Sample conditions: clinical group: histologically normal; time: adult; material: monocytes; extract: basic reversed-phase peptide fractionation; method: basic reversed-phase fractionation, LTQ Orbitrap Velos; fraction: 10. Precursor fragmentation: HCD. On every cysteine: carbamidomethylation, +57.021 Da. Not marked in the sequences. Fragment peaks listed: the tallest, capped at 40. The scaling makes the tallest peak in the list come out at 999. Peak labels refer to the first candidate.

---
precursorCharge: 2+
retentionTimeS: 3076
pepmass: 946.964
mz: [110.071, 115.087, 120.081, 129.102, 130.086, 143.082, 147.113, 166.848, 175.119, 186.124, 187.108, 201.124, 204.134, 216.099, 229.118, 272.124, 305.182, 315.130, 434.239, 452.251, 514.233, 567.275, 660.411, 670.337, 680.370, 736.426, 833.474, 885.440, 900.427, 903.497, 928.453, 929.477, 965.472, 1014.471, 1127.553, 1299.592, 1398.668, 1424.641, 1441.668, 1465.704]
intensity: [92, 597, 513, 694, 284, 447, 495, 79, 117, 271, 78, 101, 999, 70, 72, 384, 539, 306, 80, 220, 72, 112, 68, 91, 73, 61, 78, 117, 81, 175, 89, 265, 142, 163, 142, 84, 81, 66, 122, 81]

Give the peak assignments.
a1 at 115.087, imm. F at 120.081, y1-H2O at 129.102, y1-NH3 at 130.086, b1 at 143.082, y1 at 147.113, y2-H2O at 186.124, y2-NH3 at 187.108, DI-CO internal at 201.124, y2 at 204.134, NT internal at 216.099, DI internal at 229.118, y3 at 305.182, b3 at 315.130, y4-H2O at 434.239, y4 at 452.251, PGMLD internal at 514.233, y5 at 567.275, y6 at 680.370, b8 at 928.453, y9 at 965.472, b13-NH3 at 1424.641, b13 at 1441.668, y13 at 1465.704

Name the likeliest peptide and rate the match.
{"[Carbamyl]-VGDINTERPGMLDFTGK": "near certain, 99%"}

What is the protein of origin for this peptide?
Acyl-CoA-binding protein (DBI, P07108), residues 37 to 53.

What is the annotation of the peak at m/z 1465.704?
At m/z 1465.704 the ion is y13, which denotes the last 13 residues (NTERPGMLDFTGK), charge 1+.

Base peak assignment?
The signal at m/z 204.134 is annotated y2: the last 2 residues (GK), charge 1+.

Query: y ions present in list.
y1, y2, y3, y4, y5, y6, y9 and y13.